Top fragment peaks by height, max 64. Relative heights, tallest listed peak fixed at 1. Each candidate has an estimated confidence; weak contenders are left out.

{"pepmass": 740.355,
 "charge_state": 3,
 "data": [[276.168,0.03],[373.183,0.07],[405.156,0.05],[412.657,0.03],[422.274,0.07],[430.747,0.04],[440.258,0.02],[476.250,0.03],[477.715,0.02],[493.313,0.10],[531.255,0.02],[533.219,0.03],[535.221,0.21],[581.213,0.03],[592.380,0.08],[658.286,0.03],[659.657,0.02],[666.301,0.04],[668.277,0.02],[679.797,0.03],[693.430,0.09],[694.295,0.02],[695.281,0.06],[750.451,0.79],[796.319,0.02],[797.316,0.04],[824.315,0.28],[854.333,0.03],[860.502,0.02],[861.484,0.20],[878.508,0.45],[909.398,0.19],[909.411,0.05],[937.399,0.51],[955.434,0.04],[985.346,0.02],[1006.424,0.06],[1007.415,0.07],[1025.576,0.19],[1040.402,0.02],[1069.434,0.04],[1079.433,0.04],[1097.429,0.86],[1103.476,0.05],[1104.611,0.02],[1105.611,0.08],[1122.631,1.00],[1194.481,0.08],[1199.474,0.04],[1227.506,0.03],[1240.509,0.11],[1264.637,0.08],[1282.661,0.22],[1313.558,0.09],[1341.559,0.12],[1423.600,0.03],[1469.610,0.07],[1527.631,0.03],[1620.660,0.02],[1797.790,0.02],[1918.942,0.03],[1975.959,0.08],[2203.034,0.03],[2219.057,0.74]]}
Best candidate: GWGPHC[Carbamidomethyl]EIC[Carbamidomethyl]PFQGTVAFKK [0.99]
Modifications: carbamidomethylation on C6 and carbamidomethylation on C9 | Calculated monoisotopic mass: 2218.0452 Da | Share of listed intensity explained: 83% | Organism: Homo sapiens | Neutral mass: 2218.043 Da | Residues whose order the peaks leave open: G1-W2, P4-E7, F17-K19
Ions assigned:
m/z 1122.63: y10
m/z 1097.43: b9
m/z 750.45: y7
m/z 2219.06: precursor
m/z 937.40: b8
m/z 878.51: y8
m/z 824.32: b7
m/z 1282.66: y11
m/z 861.48: y8-NH3
m/z 909.40: a8
m/z 1025.58: y9
m/z 1341.56: b11
m/z 493.31: y4
m/z 1313.56: a11
m/z 693.43: y6
m/z 1975.96: y17
m/z 1194.48: b10
m/z 1105.61: y10-NH3
m/z 1264.64: y11-H2O
m/z 592.38: y5
m/z 1469.61: b12
m/z 422.27: y3
m/z 405.16: C[Carbamidomethyl]PF internal
m/z 1069.43: a9
m/z 412.66: b7^2
m/z 1918.94: y16
m/z 533.22: C[Carbamidomethyl]PFQ internal
m/z 860.50: y8-H2O
m/z 796.32: a7
m/z 1797.79: b16
m/z 531.26: PFQGT internal
m/z 1104.61: y10-H2O

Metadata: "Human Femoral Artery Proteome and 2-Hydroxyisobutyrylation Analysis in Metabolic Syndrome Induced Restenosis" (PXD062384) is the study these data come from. Sample: Homo sapiens. The proteins were cleaved with trypsin. The instrument was timsTOF Pro. Where isotope peaks gave a fragment's charge, it was converted to its singly charged m/z.